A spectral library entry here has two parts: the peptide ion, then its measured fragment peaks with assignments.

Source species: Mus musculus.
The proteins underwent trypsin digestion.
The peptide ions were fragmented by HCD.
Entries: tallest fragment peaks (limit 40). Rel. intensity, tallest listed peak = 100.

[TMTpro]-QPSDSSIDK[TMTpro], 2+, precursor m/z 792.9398
175.1190 <5>
230.1704 <8>
232.1771 <6>
305.2141 <13> <intact tag>
321.2097 <5>
322.2414 <4>
388.2879 <5>
405.2776 <18> <a1>
433.2729 <88> <b1>
451.3198 <33> <y1>
566.3469 <14> <y2>
679.4314 <7> <y3>
732.3841 <25> <b4>
760.9320 <8>
766.4621 <8> <y4>
783.8710 <5>
783.9350 <10> <prec-H2O++>
819.4170 <5> <b5>
853.4943 <33> <y5>
906.4487 <6> <b6>
968.5219 <6> <y6>
974.4216 <4>
991.4703 <4>
992.4689 <7>
1019.5349 <3> <b7>
1055.5529 <5> <y7>
1095.5231 <4>
1134.5577 <28> <b8>
1152.6055 <100> <y8>
1280.6692 <5>
1352.6953 <5>
1355.7061 <6>
1405.7236 <4>
1406.7195 <7>
1422.7438 <8>
1423.7407 <43>
1424.7373 <66>
1427.7485 <13>
1428.7521 <17>
1429.7563 <18>
Certainty: very strong, 99%

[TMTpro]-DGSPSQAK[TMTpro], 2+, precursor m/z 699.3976
230.1701 <10>
305.2146 <7> <intact tag>
370.3058 <6>
388.5054 <5>
420.2412 <30> <b1>
451.3188 <25> <y1>
477.2646 <9> <b2>
522.3571 <14> <y2>
536.3008 <7> <a3>
564.2946 <32> <b3>
650.4152 <6> <y3>
666.4218 <24>
676.4313 <7>
679.3818 <6>
679.7722 <6>
681.3089 <7>
690.3926 <10> <prec-H2O++>
722.3618 <8>
748.3806 <11> <b5>
834.4992 <53> <y5>
858.4278 <6> <b6-H2O>
876.4372 <11> <b6>
921.5369 <6> <y6>
947.4744 <19> <b7>
965.4814 <9>
978.5534 <36> <y7>
1093.5782 <9>
1165.6112 <9>
1168.6221 <12>
1218.6434 <7>
1219.6178 <5>
1224.6498 <11>
1235.6606 <28>
1236.6571 <52>
1239.6613 <11>
1240.6647 <28>
1241.6670 <41>
1242.6700 <100>
1242.9302 <5>
1349.0646 <6>
Certainty: very strong, 99%

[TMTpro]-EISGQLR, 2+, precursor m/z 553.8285
156.1133 <2>
158.0925 <4> <y1-NH3>
175.1190 <16> <y1>
186.0876 <1>
230.1703 <1>
232.1770 <1>
233.1803 <3>
271.1767 <4> <y2-NH3>
273.1196 <2> <int SGQ>
288.2035 <1> <y2>
337.1960 <1>
434.2574 <8> <b1>
439.2302 <1>
473.2828 <1> <y4>
532.8171 <2>
544.8234 <5> <prec-H2O++>
545.3150 <2> <prec-NH3++>
547.3413 <5> <b2>
560.3149 <3> <y5>
634.3735 <6> <b3>
673.3996 <11> <y6>
691.3948 <4> <b4>
708.4229 <1>
791.4582 <2> <a5>
802.4423 <2>
819.4536 <18> <b5>
874.4759 <5>
877.4875 <2>
927.5008 <1>
928.4893 <7>
931.4977 <2>
932.5422 <5> <b6>
934.5074 <1>
944.5162 <4>
945.5125 <64>
946.5123 <100>
949.5221 <17>
951.5312 <14>
974.5118 <5>
975.5118 <8>
Certainty: very strong, 99%